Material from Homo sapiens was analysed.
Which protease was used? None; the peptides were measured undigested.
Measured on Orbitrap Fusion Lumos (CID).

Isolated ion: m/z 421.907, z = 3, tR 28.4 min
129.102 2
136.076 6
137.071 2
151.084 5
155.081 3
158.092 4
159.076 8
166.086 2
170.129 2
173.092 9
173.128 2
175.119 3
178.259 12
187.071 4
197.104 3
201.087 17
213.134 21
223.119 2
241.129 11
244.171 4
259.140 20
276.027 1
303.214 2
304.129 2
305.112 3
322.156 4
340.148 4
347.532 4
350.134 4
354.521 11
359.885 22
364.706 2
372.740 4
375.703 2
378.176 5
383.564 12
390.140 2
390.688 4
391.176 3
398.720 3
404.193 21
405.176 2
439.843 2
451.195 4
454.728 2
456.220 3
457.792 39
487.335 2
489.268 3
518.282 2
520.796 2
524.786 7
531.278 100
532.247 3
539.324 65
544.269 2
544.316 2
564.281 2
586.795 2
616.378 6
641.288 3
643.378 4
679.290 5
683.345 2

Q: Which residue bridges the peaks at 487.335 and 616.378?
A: The difference is 129.043, which corresponds to glutamate (E), residue mass 129.043.

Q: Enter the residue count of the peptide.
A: Length: 11 residues.

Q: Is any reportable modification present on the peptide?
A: No reportable modification.

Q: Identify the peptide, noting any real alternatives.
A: DAYAVKEAIKR (99%)

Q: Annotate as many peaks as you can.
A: 136.08 imm Y | 158.09 y1-NH3 | 159.08 a2 | 175.12 y1 | 187.07 b2 | 244.17 y4^2 | 303.21 y2 | 350.13 b3 | 359.89 y9^3 | 372.74 y6^2 | 383.56 y10^3 | 457.79 y8^2 | 487.34 y4 | 539.32 y9^2 | 616.38 y5